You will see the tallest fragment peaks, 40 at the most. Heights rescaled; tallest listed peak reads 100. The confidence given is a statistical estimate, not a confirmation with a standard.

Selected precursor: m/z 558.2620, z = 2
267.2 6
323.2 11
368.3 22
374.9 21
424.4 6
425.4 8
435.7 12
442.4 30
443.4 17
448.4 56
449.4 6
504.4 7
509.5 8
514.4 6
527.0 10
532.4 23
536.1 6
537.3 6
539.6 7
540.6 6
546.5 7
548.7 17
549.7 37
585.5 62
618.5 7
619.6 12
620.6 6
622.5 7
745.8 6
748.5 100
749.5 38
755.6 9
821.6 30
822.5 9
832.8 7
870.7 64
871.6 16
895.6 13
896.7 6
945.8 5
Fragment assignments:
b3	368.3
y6²⁺	374.9
y7²⁺	448.4
y4-H2O	504.4
precursor-H2O²⁺	549.7
y6	748.5
y6 M+1	749.5
y7	895.6
y7 M+1	896.7
Call: GYFPESYPR - highly likely, 90%
Formula: C53H70N12O15 | Calculated monoisotopic mass: 1114.5084 Da | Bonds covered: 2 of 8 | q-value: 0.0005 | Protein: pyruvate decarboxylase (SELMODRAFT_160305, D8T1Z8) | Taxon: Selaginella moellendorffii | Neutral mass: 1114.509 Da | Order not shown by the fragments: G1-Y2, P4-R9

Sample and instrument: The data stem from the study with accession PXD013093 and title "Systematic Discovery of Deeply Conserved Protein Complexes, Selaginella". The sample derives from Selaginella moellendorffii. Sample conditions: run type: fraction series; material: green tissue; extract: native protein extract, size exclusion chromatography; fraction: SEC fraction 23. Peptides were produced with trypsin as the protease. The peptides were measured on Orbitrap Fusion Lumos. Expect fragment mass errors of up to 0.5 m/z.